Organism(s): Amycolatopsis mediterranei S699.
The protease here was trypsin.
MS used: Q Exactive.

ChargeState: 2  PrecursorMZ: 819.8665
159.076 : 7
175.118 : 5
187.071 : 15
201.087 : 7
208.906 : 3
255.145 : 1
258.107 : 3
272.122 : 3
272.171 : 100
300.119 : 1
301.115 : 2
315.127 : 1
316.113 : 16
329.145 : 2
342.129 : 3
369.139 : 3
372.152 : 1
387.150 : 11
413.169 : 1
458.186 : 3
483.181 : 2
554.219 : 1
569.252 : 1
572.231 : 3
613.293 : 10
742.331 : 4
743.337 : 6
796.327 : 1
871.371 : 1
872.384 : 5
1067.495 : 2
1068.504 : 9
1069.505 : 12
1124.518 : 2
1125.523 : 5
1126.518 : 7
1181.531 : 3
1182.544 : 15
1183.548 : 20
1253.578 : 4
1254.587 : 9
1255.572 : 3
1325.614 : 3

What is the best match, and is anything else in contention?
{"DAEAAGGPVEEPEDPR": "very high"}

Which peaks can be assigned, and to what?
a_2	159.08
y_1	175.12
b_2	187.07
int AE	201.09
y_2-17	255.15
int AEA	272.12
y_2	272.17
b_3	316.11
int EAAG	329.15
int PED	342.13
b_4-18	369.14
b_4	387.15
b_5	458.19
b_7-18	554.22
b_7	572.23
y_5	613.29
y_6	742.33
y_7	871.37
y_9	1067.50
y_10	1124.52
y_11	1181.53